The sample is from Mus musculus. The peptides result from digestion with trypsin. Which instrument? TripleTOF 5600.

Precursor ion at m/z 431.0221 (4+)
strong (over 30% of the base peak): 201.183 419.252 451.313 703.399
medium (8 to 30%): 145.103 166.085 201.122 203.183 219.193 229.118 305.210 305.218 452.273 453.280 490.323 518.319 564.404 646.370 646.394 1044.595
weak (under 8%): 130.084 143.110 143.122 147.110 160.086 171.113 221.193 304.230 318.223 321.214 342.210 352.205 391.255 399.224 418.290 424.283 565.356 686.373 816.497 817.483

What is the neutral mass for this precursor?
The calculation (m/z − 1.00728) × 4 returns 1720.059 Da.

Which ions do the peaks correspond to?
451.313 y1
564.404 y2
419.252 b1
518.319 b2
646.394 b3
703.399 b4
816.497 b5
1044.595 b7
686.373 b4-NH3
391.255 a1
490.323 a2
171.113 int. GI
201.122 int. ID-CO
229.118 int. ID
399.224 int. GIID
305.210 intact tag

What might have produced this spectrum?
[+304.2054]-NVQGIIDILK[+304.2054]
Estimated confidence: confident, 99%

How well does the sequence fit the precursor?
Using the theoretical m/z of 431.0250, one obtains an error of -6.7 ppm.

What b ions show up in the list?
b1, b2, b3, b4, b5 and b7.